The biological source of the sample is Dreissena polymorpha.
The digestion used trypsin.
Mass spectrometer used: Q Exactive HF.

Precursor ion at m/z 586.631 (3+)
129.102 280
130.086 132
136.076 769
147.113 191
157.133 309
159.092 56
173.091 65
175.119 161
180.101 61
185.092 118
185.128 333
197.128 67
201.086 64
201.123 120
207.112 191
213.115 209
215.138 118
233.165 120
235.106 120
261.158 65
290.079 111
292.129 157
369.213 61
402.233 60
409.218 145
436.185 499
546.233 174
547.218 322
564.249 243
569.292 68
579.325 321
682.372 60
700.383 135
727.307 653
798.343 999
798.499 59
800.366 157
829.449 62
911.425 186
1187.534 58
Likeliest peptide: IALTTAEFLAYQC[Carbamidomethyl]EK (very strong, 99%)
Explained intensity: 80% | Cleavages seen: 9 of 14 | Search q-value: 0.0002 | Protein: Vacuolar proton pump subunit B (DPMN_165853, A0A9D4EXM6) | Protein's organism: Dreissena polymorpha | Stretches of unproven order: I1-A2, L3-A6, C13-E14
Ion assignments: 798.34 (y6), 136.08 (imm. Y), 727.31 (y5), 436.19 (y3), 185.13 (b2), 547.22 (y4-NH3), 157.13 (a2), 129.10 (y1-H2O), 564.25 (y4), 147.11 (y1), 207.11 (internal-AY-CO), 911.43 (y7), 546.23 (y4-H2O), 292.13 (internal-YQ), 700.38 (b7), 130.09 (y1-NH3), 235.11 (internal-AY), 233.17 (internal-FL-CO), 215.14 (internal-LT), 290.08 (internal-C[Carbamidomethyl]E), 197.13 (internal-LT-H2O), 173.09 (internal-TA), 261.16 (internal-FL), 201.09 (internal-AE), 829.45 (b8-H2O), 682.37 (b7-H2O), 1187.53 (y9)